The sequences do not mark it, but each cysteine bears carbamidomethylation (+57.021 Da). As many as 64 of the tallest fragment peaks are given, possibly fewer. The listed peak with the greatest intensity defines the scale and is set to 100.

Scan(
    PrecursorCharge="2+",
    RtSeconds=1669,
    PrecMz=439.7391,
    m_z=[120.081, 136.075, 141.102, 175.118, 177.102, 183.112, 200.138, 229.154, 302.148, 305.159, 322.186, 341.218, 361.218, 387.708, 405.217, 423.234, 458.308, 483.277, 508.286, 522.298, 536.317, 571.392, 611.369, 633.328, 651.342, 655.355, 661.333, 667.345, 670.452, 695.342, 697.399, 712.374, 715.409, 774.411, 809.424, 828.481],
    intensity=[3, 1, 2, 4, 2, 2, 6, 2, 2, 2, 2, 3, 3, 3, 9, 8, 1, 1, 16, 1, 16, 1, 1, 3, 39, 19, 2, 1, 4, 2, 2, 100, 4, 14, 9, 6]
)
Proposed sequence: NLDITFR [0.99]
Elemental formula: C39H63N11O12 | Error: -2.4 ppm | Share of listed intensity explained: 28% | Bonds covered: 5 of 6 | Neutral mass: 877.464 Da | Stretches of unproven order: N1-L2
Interpreted peaks: {"120.081": "imm F", "175.118": "y1+", "200.138": "a2+", "305.159": "y2-NH3+", "322.186": "y2+", "423.234": "y3+", "536.317": "y4+", "633.328": "y5-H2O+", "651.342": "y5+"}

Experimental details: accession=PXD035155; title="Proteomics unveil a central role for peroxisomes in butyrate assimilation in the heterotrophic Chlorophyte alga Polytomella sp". The origin of the sample is Polytomella sp. SAG 198.80. Sample details: strain: SAG 198.80; material: cells; medium: HBP medium with butyrate (1 gC/L); time: exponential growth phase. Digested with trypsin. Note that the instrument was Q Exactive HF.